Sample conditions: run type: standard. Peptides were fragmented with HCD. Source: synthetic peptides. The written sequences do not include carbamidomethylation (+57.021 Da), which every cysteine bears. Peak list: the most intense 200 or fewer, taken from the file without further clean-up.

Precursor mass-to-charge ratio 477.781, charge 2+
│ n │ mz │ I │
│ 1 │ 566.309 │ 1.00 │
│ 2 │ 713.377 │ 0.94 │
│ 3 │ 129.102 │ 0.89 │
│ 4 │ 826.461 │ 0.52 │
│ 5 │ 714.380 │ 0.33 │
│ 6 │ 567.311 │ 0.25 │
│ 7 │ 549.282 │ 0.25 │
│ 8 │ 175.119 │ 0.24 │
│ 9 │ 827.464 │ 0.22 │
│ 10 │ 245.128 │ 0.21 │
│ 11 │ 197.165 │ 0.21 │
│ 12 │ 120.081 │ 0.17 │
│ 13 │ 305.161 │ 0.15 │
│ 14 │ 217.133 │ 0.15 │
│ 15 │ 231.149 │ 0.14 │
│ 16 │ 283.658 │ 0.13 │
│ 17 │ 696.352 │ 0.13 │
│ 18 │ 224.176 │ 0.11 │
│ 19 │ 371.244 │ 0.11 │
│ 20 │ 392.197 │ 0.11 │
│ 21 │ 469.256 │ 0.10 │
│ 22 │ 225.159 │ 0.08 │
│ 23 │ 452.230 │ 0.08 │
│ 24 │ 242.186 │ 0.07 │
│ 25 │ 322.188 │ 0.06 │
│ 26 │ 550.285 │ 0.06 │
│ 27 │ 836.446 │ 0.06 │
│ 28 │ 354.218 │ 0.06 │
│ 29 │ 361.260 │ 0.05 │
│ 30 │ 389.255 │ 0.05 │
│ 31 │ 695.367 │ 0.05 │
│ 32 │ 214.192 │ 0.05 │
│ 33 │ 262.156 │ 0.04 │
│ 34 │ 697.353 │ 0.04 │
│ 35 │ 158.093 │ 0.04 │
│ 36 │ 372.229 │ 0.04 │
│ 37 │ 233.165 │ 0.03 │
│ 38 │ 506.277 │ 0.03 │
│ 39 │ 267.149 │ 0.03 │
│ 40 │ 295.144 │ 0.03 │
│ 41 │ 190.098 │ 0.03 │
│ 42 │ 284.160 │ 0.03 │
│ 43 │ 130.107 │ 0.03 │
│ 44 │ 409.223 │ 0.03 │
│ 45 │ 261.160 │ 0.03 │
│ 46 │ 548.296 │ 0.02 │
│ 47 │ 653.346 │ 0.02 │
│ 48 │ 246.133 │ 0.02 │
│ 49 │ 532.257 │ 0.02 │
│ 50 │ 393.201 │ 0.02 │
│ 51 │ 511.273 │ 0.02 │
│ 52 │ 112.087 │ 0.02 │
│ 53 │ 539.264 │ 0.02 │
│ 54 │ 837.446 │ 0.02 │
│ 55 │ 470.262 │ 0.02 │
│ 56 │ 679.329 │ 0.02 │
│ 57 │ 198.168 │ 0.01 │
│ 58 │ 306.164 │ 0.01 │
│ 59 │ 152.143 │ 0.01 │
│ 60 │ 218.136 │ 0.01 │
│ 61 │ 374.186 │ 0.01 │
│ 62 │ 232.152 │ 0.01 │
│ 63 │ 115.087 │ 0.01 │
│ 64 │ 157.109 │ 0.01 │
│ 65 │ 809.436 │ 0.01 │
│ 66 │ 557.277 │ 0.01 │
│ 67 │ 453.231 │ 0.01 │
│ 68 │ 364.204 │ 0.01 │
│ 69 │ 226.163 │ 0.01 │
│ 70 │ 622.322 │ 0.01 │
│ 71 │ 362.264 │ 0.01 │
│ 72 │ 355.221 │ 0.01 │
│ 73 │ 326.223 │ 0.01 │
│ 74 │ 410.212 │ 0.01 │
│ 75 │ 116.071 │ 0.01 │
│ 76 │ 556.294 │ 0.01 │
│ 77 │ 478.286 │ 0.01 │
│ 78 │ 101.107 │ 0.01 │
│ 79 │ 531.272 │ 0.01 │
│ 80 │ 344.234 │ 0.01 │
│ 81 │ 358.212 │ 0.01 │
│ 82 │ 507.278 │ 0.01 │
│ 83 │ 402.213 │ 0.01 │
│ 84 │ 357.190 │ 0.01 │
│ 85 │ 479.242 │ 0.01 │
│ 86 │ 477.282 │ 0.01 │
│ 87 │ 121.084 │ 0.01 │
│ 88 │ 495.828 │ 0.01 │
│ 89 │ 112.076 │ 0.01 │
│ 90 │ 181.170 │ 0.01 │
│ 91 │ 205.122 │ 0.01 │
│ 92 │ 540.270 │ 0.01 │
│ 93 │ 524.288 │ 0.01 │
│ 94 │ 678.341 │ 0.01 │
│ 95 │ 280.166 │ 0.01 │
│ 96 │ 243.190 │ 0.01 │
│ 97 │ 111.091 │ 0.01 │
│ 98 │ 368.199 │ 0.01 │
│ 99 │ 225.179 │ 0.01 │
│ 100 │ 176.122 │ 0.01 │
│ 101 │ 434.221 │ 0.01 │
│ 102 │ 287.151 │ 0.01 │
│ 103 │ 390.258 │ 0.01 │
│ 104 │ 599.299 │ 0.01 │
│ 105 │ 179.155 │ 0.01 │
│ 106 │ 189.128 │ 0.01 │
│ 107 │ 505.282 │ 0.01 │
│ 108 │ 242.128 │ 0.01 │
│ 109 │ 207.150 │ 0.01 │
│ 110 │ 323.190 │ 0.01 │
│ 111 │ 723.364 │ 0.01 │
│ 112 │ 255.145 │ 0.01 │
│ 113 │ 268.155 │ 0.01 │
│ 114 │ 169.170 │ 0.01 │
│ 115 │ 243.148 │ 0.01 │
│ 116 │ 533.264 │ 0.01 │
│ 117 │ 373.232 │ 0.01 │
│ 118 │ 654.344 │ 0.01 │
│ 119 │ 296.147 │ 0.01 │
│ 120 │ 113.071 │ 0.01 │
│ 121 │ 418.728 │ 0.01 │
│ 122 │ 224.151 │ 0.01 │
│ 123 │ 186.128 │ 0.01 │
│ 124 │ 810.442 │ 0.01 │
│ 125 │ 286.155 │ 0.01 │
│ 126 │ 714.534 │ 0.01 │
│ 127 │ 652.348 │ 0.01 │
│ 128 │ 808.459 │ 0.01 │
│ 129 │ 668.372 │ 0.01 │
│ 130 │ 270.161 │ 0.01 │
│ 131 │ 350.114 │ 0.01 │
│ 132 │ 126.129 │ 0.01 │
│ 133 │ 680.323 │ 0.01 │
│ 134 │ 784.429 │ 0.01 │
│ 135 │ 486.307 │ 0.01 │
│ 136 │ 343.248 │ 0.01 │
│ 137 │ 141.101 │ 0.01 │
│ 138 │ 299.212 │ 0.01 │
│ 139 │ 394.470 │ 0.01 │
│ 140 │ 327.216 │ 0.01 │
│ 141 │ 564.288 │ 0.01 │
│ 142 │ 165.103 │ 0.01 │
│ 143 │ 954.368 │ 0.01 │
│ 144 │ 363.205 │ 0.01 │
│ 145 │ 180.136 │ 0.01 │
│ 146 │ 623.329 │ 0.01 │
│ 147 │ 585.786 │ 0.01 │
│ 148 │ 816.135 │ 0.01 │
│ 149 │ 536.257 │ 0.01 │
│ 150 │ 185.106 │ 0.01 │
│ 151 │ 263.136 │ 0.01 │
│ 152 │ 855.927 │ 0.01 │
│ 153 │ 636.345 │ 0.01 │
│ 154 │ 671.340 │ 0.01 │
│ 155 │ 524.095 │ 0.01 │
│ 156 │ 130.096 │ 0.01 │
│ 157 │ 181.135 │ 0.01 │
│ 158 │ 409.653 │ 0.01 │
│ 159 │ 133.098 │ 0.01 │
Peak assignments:
m/z 175.119: y1+ +R
m/z 322.188: y2+ +F
m/z 469.256: y3+ +F
m/z 566.309: y4+ +P
m/z 283.658: y4++
m/z 713.377: y5+ +F
m/z 357.190: y5++
m/z 826.461: y6+ +L
m/z 242.186: b2+ +KL
m/z 389.255: b3+ +F
m/z 486.307: b4+ +P
m/z 157.109: y1-H2O+
m/z 158.093: y1-NH3+
m/z 305.161: y2-NH3+
m/z 452.230: y3-NH3+
m/z 548.296: y4-H2O+
m/z 549.282: y4-NH3+
m/z 696.352: y5-NH3+
m/z 809.436: y6-NH3+
m/z 224.176: b2-H2O+
m/z 225.159: b2-NH3+
m/z 371.244: b3-H2O+
m/z 372.229: b3-NH3+
m/z 101.107: a1+
m/z 214.192: a2+
m/z 361.260: a3+
m/z 217.133: int FP-CO
m/z 233.165: int LF-CO
m/z 245.128: int FP
m/z 261.160: int LF
m/z 267.149: int FF-CO
m/z 295.144: int FF
m/z 358.212: int LFP
m/z 392.197: int FPF
m/z 505.282: int LFPF
m/z 539.264: int FPFF
m/z 112.087: imm(R-NH3)
m/z 120.081: imm(F)
m/z 121.084: imm(F) isotope
m/z 176.122: y1+ isotope
m/z 218.136: int FP-CO isotope
m/z 225.179: b2-H2O+ isotope
m/z 226.163: b2-NH3+ isotope
m/z 243.190: b2+ isotope
m/z 246.133: int FP isotope
m/z 268.155: int FF-CO isotope
m/z 284.160: y4++ isotope
m/z 296.147: int FF isotope
m/z 306.164: y2-NH3+ isotope
m/z 323.190: y2+ isotope
m/z 362.264: a3+ isotope
m/z 373.232: b3-NH3+ isotope
m/z 390.258: b3+ isotope
m/z 393.201: int FPF isotope
m/z 453.231: y3-NH3+ isotope
m/z 470.262: y3+ isotope
m/z 540.270: int FPFF isotope
m/z 550.285: y4-NH3+ isotope
m/z 567.311: y4+ isotope
m/z 697.353: y5-NH3+ isotope
m/z 714.380: y5+ isotope
m/z 810.442: y6-NH3+ isotope
m/z 827.464: y6+ isotope
Suggested sequence: KLFPFFR (99%)
Modifications: none
Chemical formula: C50H71N11O8
Theoretical neutral mass: 953.5487 Da
Cleavages seen: 6 of 6
Residues whose order the peaks leave open: none